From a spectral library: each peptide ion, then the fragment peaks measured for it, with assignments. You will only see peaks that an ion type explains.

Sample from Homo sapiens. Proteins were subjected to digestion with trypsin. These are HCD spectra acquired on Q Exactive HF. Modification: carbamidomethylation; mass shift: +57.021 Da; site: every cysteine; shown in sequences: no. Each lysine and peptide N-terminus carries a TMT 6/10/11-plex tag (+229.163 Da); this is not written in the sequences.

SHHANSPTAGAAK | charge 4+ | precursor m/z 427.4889
110.072(999) (imm H) / 115.087(111) (internal AA-CO) / 143.082(50) (internal AA) / 171.113(55) (internal PT-CO) / 181.097(64) (internal PT-H2O) / 199.108(50) (internal PT) / 200.103(50) (internal AGA) / 202.082(46) (internal NS) / 209.103(60) (internal HA) / 224.160(45) (y2^2+)
230.170(493) (tag ion) / 296.164(497) (b3^2+) / 317.202(102) (b1) / 331.682(297) (b4^2+) / 376.276(836) (y1) / 379.698(55) (b5-H2O^2+) / 388.704(456) (b5^2+) / 423.214(377) (b6-H2O^2+) / 432.220(447) (b6^2+) / 436.250(104) (b2-H2O)
447.313(850) (y2) / 454.261(643) (b2) / 471.740(48) (b7-H2O^2+) / 480.746(51) (b7^2+) / 501.323(52) (y3-NH3) / 518.350(199) (y3) / 522.265(209) (b8-H2O^2+) / 531.270(43) (b8^2+) / 558.344(48) (y4-NH3) / 563.327(98) (a3)
575.372(234) (y4) / 591.321(223) (b3) / 646.409(61) (y5) / 662.357(177) (b4) / 748.405(38) (a5) / 776.401(81) (b5) / 845.422(66) (b6-H2O)
Estimated probability: 99%

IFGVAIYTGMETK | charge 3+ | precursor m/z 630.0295
120.081(357) (imm F) / 136.076(693) (imm Y) / 141.066(36) (internal TG-H2O) / 157.134(40) (internal AI-CO) / 159.077(51) (internal TG) / 161.074(35) (internal GM-CO) / 185.128(55) (internal AI) / 189.069(36) (internal GM) / 230.170(871) (tag ion) / 237.123(43) (internal YT-CO)
247.108(81) (internal YT-H2O) / 261.090(45) (internal ME) / 265.118(32) (internal YT) / 315.259(119) (a1) / 343.254(245) (b1) / 376.276(814) (y1) / 459.313(41) (y2-H2O) / 477.324(817) (y2) / 490.323(68) (b2) / 547.345(417) (b3)
588.356(99) (y3-H2O) / 606.367(230) (y3) / 618.418(172) (a4) / 646.413(618) (b4) / 689.455(82) (a5) / 717.450(999) (b5) / 737.406(65) (y4) / 794.428(167) (y5) / 802.539(40) (a6) / 830.534(270) (b6)
895.478(77) (y6)
Estimated probability: 99%

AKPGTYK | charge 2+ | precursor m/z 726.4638
230.170(999) (tag ion) / 273.212(89) (a1) / 301.208(118) (b1) / 376.276(138) (y1) / 539.340(66) (y2) / 576.364(56) (y6^2+) / 630.471(240) (a2) / 640.387(44) (y3) / 658.465(466) (b2) / 697.408(70) (y4)
717.459(28) (precursor-H2O^2+) / 776.450(34) (y5-H2O) / 794.461(632) (y5) / 812.541(41) (b4) / 885.591(40) (a5) / 913.584(27) (b5) / 1048.655(32) (a6) / 1076.648(34) (b6) / 1151.717(55) (y6)
Estimated probability: 99%